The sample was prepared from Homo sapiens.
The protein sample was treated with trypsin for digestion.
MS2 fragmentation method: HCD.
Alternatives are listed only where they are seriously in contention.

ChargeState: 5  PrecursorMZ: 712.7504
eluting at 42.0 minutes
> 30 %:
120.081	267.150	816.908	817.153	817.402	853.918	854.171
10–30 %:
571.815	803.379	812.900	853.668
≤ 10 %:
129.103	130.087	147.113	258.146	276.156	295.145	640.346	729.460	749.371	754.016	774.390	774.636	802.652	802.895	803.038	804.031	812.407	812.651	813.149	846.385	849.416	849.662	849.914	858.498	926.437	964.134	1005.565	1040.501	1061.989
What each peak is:
* 120.08 = Imm-F
* 129.10 = y1-H2O
* 130.09 = y1-NH3
* 147.11 = y1
* 258.15 = y2-H2O
* 267.15 = a2
* 276.16 = y2
* 295.15 = b2
* 571.82 = y10++
* 640.35 = y11++
* 858.50 = y8
* 1005.57 = y9
Putative peptide: FFGNTWAEMYRNRYWKEHHFEGIALVEK via the M+1 peak
Certainty: 0.85
Alternative assignments: none close
Explained intensity: 30%; Backbone bonds with an ion: 7 of 27; Taxon: Homo sapiens; Precursor neutral mass: 3558.716 Da (M+1 peak); Residues the ladder does not order: G3-E17, E21-V26